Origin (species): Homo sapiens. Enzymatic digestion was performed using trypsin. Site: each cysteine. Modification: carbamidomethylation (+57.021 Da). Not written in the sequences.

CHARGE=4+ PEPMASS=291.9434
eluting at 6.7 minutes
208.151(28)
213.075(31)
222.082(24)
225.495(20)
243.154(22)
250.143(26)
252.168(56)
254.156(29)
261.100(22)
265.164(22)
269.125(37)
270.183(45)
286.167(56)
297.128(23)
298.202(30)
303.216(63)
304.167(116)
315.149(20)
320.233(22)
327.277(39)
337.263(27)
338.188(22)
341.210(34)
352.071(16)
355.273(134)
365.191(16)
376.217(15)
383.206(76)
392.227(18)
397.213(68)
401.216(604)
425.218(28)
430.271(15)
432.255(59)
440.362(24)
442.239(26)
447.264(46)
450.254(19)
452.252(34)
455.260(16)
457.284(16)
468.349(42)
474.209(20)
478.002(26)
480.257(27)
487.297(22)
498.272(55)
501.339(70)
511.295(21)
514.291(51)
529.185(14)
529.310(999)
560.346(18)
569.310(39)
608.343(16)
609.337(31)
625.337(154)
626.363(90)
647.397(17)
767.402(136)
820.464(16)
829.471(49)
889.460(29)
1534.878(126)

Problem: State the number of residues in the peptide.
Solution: Residue count: 10.

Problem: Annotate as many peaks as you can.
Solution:
303.22  y(2)
327.28  a(3)
337.26  b(3)-18
355.27  b(3)
365.19  int(PER-18)
383.21  int(PER)
432.26  y(3)
440.36  a(4)
468.35  b(4)
480.26  int(PPER)
511.30  y(4)-18
529.31  y(4)
608.34  y(5)-18
609.34  y(5)-17
626.36  y(5)

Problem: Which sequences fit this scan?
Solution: IKIIAPPERK (prob. 99%)